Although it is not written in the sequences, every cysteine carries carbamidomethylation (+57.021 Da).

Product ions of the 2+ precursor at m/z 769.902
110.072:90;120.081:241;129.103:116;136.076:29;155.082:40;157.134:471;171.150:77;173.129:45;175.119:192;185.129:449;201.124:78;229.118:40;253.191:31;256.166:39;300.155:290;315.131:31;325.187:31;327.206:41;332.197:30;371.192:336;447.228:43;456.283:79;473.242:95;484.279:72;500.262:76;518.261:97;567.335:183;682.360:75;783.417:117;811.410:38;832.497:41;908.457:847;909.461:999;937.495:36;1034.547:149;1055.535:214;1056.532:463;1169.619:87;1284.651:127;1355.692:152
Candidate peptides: {"AIADLFPEDAALHR": "very high"}
Calculated monoisotopic mass: 1537.7889 Da
Share of listed intensity explained: 57%
Order not shown by the fragments: A1-I2, A10-H13
What each peak is:
110.072:90 = immonium H;120.081:241 = immonium F;129.103:116 = ?;136.076:29 = ?;155.082:40 = ?;157.134:471 = a(2);171.150:77 = ?;173.129:45 = ?;175.119:192 = y(1);185.129:449 = b(2);201.124:78 = internal DL-CO;229.118:40 = internal DL;253.191:31 = ?;256.166:39 = b(3);300.155:290 = internal IAD;315.131:31 = ?;325.187:31 = ?;327.206:41 = ?;332.197:30 = ?;371.192:336 = b(4);447.228:43 = ?;456.283:79 = a(5);473.242:95 = internal DLFP;484.279:72 = b(5);500.262:76 = ?;518.261:97 = ?;567.335:183 = y(5);682.360:75 = y(6);783.417:117 = ?;811.410:38 = y(7);832.497:41 = ?;908.457:847 = y(8);909.461:999 = ?;937.495:36 = ?;1034.547:149 = ?;1055.535:214 = y(9);1056.532:463 = ?;1169.619:87 = ?;1284.651:127 = ?;1355.692:152 = ?

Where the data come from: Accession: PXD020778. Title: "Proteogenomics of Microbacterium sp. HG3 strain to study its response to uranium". This sample is of Microbacterium sp. origin. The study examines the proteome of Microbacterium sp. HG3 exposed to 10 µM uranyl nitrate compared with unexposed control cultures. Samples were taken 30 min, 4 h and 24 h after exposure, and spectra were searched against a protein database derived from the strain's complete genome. Recorded for this sample: strain: HG3. Proteins were proteolysed with trypsin. Run on Q Exactive HF.